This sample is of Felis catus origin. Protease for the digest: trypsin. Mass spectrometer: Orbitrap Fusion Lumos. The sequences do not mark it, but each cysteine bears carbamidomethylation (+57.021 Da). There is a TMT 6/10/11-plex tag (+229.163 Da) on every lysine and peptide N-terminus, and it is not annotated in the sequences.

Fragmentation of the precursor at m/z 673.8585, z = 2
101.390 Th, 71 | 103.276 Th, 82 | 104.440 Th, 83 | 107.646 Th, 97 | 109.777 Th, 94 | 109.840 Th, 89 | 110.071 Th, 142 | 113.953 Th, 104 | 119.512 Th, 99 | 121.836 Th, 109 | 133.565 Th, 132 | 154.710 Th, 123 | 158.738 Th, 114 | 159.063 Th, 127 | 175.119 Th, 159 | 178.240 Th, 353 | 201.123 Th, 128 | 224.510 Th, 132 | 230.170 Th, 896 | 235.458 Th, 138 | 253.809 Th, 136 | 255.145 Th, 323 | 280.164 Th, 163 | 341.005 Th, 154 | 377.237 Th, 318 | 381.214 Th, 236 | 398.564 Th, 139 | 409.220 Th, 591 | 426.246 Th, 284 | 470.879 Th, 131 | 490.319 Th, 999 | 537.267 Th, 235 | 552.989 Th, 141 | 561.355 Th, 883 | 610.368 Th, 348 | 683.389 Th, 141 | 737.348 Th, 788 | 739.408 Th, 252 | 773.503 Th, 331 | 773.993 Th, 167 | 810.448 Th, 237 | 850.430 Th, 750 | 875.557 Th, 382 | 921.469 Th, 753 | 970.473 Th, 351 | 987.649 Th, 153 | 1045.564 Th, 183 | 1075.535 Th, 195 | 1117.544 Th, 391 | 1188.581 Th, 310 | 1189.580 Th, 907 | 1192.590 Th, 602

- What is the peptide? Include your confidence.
  FCAELAPGPR
Probability: 99%
Also possible: n/a

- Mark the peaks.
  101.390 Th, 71 ? | 103.276 Th, 82 ? | 104.440 Th, 83 ? | 107.646 Th, 97 ? | 109.777 Th, 94 ? | 109.840 Th, 89 ? | 110.071 Th, 142 ? | 113.953 Th, 104 ? | 119.512 Th, 99 ? | 121.836 Th, 109 ? | 133.565 Th, 132 ? | 154.710 Th, 123 ? | 158.738 Th, 114 ? | 159.063 Th, 127 ? | 175.119 Th, 159 y1 | 178.240 Th, 353 ? | 201.123 Th, 128 ? | 224.510 Th, 132 ? | 230.170 Th, 896 cleaved tag | 235.458 Th, 138 ? | 253.809 Th, 136 ? | 255.145 Th, 323 y2-17 | 280.164 Th, 163 ? | 341.005 Th, 154 ? | 377.237 Th, 318 b1 | 381.214 Th, 236 ? | 398.564 Th, 139 ? | 409.220 Th, 591 y4-17 | 426.246 Th, 284 y4 | 470.879 Th, 131 ? | 490.319 Th, 999 ? | 537.267 Th, 235 b2 | 552.989 Th, 141 ? | 561.355 Th, 883 ? | 610.368 Th, 348 y6 | 683.389 Th, 141 ? | 737.348 Th, 788 b4 | 739.408 Th, 252 y7 | 773.503 Th, 331 ? | 773.993 Th, 167 ? | 810.448 Th, 237 y8 | 850.430 Th, 750 b5 | 875.557 Th, 382 ? | 921.469 Th, 753 b6 | 970.473 Th, 351 y9 | 987.649 Th, 153 ? | 1045.564 Th, 183 ? | 1075.535 Th, 195 b8 | 1117.544 Th, 391 ? | 1188.581 Th, 310 ? | 1189.580 Th, 907 ? | 1192.590 Th, 602 ?

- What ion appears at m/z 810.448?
  The identity of the m/z 810.448 peak is y8: the last 8 residues (AELAPGPR), charge 1+.

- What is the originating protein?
  UDP-N-acetylglucosamine pyrophosphorylase 1 like 1 (UAP1L1, A0ABI7Z7D8), residues 22 to 31.

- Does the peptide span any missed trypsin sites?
  No, none.

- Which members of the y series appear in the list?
  y1, y4, y6, y7, y8 and y9.